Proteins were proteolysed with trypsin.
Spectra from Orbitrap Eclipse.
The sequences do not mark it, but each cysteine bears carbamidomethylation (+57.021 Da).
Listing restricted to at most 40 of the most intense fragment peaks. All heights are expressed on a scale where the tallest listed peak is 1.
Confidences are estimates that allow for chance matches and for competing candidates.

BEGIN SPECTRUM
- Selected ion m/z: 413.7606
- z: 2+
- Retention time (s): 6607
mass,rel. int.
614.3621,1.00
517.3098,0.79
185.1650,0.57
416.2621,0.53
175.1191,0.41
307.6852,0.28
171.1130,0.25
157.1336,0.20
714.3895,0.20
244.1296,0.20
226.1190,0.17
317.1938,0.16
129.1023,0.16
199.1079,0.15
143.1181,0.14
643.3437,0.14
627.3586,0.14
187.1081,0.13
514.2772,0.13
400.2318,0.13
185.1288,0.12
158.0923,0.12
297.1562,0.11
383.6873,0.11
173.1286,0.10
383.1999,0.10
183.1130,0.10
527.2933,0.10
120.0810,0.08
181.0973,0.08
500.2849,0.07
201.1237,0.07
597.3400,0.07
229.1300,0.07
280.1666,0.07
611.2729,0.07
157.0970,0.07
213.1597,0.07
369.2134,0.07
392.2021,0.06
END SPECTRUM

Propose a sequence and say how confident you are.
  VIPTVAAR	0.99

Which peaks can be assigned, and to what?
614.36 y(6)
517.31 y(5)
185.17 a(2)
416.26 y(4)
175.12 y(1)
307.69 y(6)++
171.11 int VA
317.19 y(3)
199.11 int PT
143.12 int VA-CO
158.09 y(1)-NH3
173.13 int TV-CO
183.11 int TV-H2O
181.10 int PT-H2O
500.28 y(5)-NH3
201.12 int TV
597.34 y(6)-NH3
229.13 y(2)-NH3
213.16 b(2)
369.21 int PTVA

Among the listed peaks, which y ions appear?
y1, y3, y4, y5 and y6.

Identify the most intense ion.
m/z 614.3621 is assigned as y(6), that is, the last 6 residues (PTVAAR), charge 1+.

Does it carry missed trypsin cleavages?
Zero.